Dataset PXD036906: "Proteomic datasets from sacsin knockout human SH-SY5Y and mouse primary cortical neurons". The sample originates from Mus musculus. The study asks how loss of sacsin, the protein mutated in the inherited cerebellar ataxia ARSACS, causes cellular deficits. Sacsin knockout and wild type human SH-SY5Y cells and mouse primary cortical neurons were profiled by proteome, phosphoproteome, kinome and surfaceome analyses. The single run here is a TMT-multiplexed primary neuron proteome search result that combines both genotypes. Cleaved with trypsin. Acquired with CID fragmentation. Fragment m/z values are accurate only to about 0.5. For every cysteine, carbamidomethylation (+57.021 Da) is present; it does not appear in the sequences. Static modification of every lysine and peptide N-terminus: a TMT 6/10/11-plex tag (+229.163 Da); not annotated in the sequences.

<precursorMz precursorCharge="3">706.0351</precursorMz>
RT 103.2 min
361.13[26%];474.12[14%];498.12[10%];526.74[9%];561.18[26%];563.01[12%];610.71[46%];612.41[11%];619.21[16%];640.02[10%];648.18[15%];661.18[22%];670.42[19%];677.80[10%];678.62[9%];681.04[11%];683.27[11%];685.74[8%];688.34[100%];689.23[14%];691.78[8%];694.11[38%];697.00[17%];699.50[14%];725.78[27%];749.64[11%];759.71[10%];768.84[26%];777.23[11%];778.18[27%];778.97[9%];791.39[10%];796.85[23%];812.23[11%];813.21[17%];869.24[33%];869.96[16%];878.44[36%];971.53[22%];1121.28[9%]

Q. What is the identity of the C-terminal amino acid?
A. R, arginine.

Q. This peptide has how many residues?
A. 16 amino acid residues.

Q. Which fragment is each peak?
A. y2+ +WR 361.13, y3+ +L 474.12, y5+ +SS 648.18, y6+ +E 777.23, y10+ 1121.28, b10++ 670.42, b12++ +ES 778.18, b15++ +SLW 971.53, b9-H2O++ 610.71, b11-H2O++ 725.78, b14-H2O++ 869.24, y4+ or y10++ 561.18, y7+ or b14++ 878.44

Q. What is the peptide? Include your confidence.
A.
1) LYDFNLGSVTESSLWR, 99%

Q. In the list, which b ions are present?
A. b10, b12 and b15.